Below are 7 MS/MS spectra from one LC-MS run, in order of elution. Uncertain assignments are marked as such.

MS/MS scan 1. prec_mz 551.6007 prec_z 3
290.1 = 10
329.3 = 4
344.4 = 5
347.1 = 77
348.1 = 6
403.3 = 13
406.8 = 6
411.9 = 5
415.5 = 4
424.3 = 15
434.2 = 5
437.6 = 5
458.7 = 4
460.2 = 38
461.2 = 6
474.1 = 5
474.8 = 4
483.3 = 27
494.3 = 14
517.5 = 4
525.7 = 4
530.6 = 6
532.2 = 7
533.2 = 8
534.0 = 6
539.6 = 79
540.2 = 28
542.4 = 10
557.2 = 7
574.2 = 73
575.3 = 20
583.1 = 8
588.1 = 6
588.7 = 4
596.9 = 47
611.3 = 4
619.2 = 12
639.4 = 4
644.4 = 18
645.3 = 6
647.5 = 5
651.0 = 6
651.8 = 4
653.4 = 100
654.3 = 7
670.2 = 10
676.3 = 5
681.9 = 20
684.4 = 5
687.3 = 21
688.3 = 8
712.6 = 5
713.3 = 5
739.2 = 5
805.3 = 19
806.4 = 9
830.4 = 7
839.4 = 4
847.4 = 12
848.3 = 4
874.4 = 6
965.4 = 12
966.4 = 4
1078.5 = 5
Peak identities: nothing assigned
Rank 1: unknown

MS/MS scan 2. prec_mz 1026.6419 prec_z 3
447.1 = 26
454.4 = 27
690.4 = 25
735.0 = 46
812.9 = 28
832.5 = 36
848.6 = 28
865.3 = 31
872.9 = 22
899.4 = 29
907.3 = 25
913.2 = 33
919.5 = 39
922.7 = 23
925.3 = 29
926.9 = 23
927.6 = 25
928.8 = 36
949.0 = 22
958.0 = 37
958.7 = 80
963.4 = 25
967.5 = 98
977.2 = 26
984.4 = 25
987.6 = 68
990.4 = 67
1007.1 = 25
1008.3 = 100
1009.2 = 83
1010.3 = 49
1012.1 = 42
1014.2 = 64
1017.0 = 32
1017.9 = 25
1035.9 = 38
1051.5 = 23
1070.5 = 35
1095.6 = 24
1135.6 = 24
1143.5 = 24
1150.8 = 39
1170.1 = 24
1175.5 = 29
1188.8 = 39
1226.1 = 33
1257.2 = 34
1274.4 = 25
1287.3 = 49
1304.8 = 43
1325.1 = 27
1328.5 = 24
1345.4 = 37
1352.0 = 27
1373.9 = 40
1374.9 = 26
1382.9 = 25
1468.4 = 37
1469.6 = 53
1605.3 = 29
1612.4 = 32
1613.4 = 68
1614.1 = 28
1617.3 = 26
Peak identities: y25^2+ = 1382.9 | y15^2+ or b8 = 865.3
Rank 1: EPSVLLLLAVLLSFLLLLVRGHAKIHGR
Match confidence: doubtful, 35%
Not ruled out: none of these, leaning, 65%

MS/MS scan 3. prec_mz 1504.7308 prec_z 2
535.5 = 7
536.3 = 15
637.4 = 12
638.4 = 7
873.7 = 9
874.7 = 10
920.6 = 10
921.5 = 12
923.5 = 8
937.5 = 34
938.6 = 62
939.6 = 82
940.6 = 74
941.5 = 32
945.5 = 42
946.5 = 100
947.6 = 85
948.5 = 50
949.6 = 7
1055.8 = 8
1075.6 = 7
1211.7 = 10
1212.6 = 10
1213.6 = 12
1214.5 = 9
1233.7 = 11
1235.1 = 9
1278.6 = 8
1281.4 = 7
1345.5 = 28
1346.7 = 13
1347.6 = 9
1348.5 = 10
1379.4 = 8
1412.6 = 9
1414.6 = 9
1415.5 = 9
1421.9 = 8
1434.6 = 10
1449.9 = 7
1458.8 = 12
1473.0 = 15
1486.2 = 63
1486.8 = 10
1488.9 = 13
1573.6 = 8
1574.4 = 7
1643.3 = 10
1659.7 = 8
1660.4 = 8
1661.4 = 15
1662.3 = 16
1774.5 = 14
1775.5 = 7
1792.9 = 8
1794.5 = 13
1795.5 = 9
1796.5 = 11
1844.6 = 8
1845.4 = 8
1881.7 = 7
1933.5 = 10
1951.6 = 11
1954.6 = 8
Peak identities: nothing assigned
Rank 1: no confident match

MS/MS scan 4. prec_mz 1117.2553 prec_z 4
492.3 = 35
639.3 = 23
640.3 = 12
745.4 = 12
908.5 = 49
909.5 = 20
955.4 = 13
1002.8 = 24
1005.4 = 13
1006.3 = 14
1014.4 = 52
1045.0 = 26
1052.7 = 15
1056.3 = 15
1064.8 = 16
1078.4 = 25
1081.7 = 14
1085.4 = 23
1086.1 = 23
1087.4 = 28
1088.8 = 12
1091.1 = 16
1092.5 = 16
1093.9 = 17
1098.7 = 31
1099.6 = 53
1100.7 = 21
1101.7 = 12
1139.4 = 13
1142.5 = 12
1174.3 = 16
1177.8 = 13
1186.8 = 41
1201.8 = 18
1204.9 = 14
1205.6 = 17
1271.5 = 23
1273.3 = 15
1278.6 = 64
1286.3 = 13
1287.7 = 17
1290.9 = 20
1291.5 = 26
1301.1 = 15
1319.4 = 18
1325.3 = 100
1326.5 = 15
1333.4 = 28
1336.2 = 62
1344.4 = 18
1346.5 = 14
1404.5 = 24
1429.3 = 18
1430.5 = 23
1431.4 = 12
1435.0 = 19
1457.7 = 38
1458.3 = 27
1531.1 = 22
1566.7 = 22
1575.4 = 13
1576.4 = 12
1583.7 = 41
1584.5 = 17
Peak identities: nothing assigned
Rank 1: not identified

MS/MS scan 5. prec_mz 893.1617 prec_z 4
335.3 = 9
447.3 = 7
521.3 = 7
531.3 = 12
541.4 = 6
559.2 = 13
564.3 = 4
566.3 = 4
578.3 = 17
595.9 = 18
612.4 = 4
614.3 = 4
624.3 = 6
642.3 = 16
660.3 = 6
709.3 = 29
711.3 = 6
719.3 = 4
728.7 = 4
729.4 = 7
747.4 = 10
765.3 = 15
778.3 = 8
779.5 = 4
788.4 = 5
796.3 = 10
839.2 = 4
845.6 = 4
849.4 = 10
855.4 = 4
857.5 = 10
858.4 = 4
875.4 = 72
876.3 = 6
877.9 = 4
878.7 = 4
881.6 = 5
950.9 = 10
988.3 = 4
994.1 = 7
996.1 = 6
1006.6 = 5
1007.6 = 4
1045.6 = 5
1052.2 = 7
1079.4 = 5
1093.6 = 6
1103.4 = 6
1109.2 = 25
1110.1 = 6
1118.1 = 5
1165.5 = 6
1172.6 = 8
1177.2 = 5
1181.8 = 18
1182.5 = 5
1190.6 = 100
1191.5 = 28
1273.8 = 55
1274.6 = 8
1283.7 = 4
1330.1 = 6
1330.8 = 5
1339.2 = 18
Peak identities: y3 +TSK = 335.3 | y4 +W = 521.3 | y5 +G = 578.3 | y6 +M = 709.3 | y7 +S = 796.3 | y8^2+ +P = 447.3 | y9 +L = 1006.6 | y10 +S = 1093.6 | y11^2+ +P = 595.9 | b16^2+ = 950.9 | b19^2+ +SDD = 1109.2 | b23^2+ = 1339.2 | y7-H2O = 778.3 | y8-H2O = 875.4 | y11-H2O = 1172.6 | b20-H2O^2+ = 1181.8 | b22-H2O^2+ = 1273.8 | b23-H2O^2+ = 1330.1 | y11 or b20^2+ = 1190.6 | y7-H2O 13C = 779.5
Rank 1: VTLFEGENFQGC(+57.02)KFELSDDYPSLPSMGWTSK
Match confidence: fairly confident, 90%
Theoretical neutral mass: 3568.6167 Da
Organism: Rattus norvegicus

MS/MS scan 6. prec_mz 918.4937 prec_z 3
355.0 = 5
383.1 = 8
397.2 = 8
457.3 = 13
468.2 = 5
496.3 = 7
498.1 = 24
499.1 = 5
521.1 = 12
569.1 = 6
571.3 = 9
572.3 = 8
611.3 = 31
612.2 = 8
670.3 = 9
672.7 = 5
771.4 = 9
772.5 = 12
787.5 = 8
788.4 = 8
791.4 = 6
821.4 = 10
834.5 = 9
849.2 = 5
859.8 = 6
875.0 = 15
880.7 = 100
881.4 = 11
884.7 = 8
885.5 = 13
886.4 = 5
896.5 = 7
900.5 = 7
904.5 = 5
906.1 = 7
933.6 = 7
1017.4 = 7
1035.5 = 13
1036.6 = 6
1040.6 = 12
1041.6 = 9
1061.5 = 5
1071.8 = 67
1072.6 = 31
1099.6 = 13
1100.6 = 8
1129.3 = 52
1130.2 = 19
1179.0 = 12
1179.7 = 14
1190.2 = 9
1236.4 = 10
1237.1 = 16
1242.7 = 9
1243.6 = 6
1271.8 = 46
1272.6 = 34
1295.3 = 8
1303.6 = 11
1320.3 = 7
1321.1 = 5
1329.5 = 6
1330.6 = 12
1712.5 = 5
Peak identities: nothing assigned
Rank 1: not identified

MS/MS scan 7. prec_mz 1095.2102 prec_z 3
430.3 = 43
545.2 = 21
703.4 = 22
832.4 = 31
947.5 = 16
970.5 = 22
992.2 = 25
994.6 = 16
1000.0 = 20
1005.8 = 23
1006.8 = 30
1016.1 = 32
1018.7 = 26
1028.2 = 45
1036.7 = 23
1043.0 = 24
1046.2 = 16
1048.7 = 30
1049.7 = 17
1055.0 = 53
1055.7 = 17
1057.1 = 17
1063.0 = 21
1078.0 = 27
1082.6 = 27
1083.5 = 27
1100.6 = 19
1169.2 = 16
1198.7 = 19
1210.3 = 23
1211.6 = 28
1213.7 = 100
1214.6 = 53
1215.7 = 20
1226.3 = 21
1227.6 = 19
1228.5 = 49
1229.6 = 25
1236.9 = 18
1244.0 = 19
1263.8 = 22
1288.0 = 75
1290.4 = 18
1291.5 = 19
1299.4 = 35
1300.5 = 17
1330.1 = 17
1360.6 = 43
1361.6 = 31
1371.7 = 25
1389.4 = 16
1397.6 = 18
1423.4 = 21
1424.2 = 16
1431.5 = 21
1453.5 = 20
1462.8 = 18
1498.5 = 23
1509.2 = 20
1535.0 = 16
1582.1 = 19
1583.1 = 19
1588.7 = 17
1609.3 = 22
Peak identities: nothing assigned
Rank 1: no peptide assigned

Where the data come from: Origin (species): Rattus norvegicus. Sample conditions: strain: Brown Norway; material: retina. The proteins underwent trypsin digestion. The mass spectrometer used for acquisition was LTQ Orbitrap Velos. Fragment tolerance: 0.5 m/z.